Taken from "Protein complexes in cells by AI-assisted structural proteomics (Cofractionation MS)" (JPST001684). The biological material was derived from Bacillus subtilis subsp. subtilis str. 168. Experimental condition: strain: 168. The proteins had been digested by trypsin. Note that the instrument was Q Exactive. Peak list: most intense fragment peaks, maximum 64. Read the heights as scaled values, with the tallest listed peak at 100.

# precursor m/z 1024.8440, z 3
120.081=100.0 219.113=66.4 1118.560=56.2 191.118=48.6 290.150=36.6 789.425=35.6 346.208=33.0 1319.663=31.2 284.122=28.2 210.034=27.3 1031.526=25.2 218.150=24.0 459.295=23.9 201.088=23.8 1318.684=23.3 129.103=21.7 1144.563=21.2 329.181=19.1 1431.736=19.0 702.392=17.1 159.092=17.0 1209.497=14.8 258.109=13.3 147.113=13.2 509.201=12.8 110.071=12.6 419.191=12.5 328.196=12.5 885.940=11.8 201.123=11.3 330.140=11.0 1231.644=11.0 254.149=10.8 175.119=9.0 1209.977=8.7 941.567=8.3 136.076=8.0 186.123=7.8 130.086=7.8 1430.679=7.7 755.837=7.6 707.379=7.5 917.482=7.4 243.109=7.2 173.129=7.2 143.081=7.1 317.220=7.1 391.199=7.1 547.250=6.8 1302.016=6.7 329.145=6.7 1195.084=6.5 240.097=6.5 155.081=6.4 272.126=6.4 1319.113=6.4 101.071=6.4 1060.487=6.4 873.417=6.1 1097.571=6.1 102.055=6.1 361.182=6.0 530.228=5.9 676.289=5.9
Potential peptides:
1. FAAEQEWQNLHSSILSLSNQSGWIQAK	near certain, 99%
Modified residues: none
Intensity explained: 73%
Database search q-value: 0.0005
Protein match: Uncharacterized protein YqjL (yqjL, P54549)
Residues: 190-216
Species: Bacillus subtilis
Peak assignments:
* 101.07 = Q immonium
* 102.06 = E immonium
* 110.07 = H immonium
* 120.08 = F immonium
* 129.10 = y1-H2O
* 130.09 = y1-NH3
* 143.08 = internal AA
* 147.11 = y1
* 159.09 = W immonium
* 191.12 = a2
* 201.09 = internal AE
* 201.12 = y2-NH3
* 218.15 = y2
* 219.11 = b2
* 240.10 = internal EQ-H2O
* 243.11 = internal QN
* 258.11 = internal EQ
* 272.13 = internal AAE
* 290.15 = b3
* 328.20 = y3-H2O
* 329.15 = internal AEQ
* 329.18 = y3-NH3
* 330.14 = internal SNQ
* 346.21 = y3
* 391.20 = a4
* 419.19 = b4
* 459.30 = y4
* 530.23 = b5-NH3
* 547.25 = b5
* 676.29 = b6
* 702.39 = y6
* 707.38 = y13-H2O++
* 755.84 = b13-H2O++
* 789.43 = y7
* 917.48 = y8
* 1031.53 = y9
* 1097.57 = y20-NH3++
* 1118.56 = y10
* 1231.64 = y11
* 1318.68 = y12